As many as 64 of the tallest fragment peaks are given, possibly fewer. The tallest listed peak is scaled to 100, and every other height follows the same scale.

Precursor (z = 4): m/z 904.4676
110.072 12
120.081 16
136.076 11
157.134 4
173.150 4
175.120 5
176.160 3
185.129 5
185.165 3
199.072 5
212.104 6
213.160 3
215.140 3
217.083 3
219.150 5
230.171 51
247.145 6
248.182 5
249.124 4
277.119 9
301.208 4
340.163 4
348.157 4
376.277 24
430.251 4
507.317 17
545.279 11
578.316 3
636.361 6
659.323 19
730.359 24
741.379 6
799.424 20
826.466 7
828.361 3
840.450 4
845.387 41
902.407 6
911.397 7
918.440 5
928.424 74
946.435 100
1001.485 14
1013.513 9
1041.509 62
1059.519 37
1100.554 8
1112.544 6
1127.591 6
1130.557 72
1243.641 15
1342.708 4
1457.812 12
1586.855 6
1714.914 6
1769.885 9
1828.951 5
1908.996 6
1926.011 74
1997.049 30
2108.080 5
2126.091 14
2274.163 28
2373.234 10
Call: (+229.16)-AEDNADTLALVFEAPNQEK(+229.16)VSDYEMK(+229.16)
P(correct): 99%
Molecular formula: C150[13C]12H255N34[15N]3O53S; Theoretical neutral mass: 3613.8430 Da; Error: -0.5 ppm; Intensity explained: 89%; Backbone bonds with an ion: 24 of 25; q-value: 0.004; Neutral mass: 3613.841 Da
Ion assignments:
imm. F 120.081
imm. Y 136.076
int LA-CO 157.134
int LA 185.129
int LV-CO 185.165
int DT-H2O 199.072
int PN 212.104
int LV 213.160
int TL 215.140
int DT 217.083
int VF-CO 219.150
whole tag 230.171
int VF 247.145
int FE-CO 249.124
int FE 277.119
b(1) 301.208
int PNQ 340.163
int FEA 348.157
y(1) 376.277
b(2) 430.251
y(2) 507.317
b(3) 545.279
y(3) 636.361
b(4) 659.323
b(5) 730.359
y(4) 799.424
int PNQEK(+229.16) 826.466
b(6)-NH3 828.361
b(6) 845.387
a(7) 918.440
b(7)-H2O 928.424
b(7) 946.435
y(6) 1001.485
b(8)-H2O 1041.509
b(8) 1059.519
y(7) 1100.554
b(9)-H2O 1112.544
b(9) 1130.557
b(10) 1243.641
b(11) 1342.708
y(8) 1457.812
y(9) 1586.855
y(10) 1714.914
b(15)-NH3 1769.885
y(11) 1828.951
y(12)-NH3 1908.996
y(12) 1926.011
y(13) 1997.049
y(14)-H2O 2108.080
y(14) 2126.091

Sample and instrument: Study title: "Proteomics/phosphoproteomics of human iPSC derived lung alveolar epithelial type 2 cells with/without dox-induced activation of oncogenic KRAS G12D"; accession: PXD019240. This one is from Homo sapiens. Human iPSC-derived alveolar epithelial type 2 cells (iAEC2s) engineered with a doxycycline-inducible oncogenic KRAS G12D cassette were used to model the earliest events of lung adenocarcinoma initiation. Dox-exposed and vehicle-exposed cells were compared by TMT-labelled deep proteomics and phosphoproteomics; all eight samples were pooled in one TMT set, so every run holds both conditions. The sample: strain: iPSC line with NKX2-1 GFP and SFTPC tdTomato reporters; material: iPSC-derived alveolar epithelial type 2 cells; genotype: doxycycline-inducible KRAS G12D in AAVS1; extract: whole proteome; tmt mix: doxycycline vs vehicle. Proteins were cut into peptides with trypsin. Instrument = Q Exactive HF-X. These are deconvoluted peaks, so an ion of higher charge, the precursor included, can appear at its 1+ m/z.